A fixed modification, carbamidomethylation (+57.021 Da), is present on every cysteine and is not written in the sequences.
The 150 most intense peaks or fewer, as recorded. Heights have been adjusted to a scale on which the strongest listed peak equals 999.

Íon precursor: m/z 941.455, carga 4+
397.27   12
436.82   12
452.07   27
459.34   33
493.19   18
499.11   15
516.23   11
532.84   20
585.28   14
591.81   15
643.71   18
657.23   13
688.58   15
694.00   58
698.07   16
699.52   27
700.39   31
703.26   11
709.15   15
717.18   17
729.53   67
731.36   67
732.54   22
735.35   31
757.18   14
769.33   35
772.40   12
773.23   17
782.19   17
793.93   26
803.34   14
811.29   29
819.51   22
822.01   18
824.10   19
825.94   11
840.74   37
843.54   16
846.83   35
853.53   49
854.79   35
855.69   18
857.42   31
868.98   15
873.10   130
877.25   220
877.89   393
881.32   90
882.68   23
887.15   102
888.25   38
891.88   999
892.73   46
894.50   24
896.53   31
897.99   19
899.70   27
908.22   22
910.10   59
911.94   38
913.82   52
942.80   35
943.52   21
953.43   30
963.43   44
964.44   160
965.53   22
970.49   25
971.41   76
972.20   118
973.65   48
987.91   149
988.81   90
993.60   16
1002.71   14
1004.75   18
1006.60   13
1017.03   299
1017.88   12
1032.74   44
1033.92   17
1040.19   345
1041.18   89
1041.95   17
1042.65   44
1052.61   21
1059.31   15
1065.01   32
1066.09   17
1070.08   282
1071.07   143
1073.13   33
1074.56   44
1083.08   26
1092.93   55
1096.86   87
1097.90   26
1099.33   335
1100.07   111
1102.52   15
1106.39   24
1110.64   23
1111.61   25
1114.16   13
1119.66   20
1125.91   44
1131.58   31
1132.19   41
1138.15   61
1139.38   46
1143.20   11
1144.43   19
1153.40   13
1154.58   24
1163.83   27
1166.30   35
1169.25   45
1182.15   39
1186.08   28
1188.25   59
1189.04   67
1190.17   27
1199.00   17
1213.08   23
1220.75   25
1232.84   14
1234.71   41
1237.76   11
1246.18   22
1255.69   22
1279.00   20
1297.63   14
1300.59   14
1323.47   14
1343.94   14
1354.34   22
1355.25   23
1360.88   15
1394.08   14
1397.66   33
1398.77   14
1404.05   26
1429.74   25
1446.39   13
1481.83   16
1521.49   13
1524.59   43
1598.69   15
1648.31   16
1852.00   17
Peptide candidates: no confident match
Neutral mass: 3761.791 Da

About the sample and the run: The sample comes from Homo sapiens. Proteolysis: trypsin. Acquisition details: instrument LTQ Orbitrap Elite, fragmentation CID. Fragment m/z values are accurate only to about 0.5.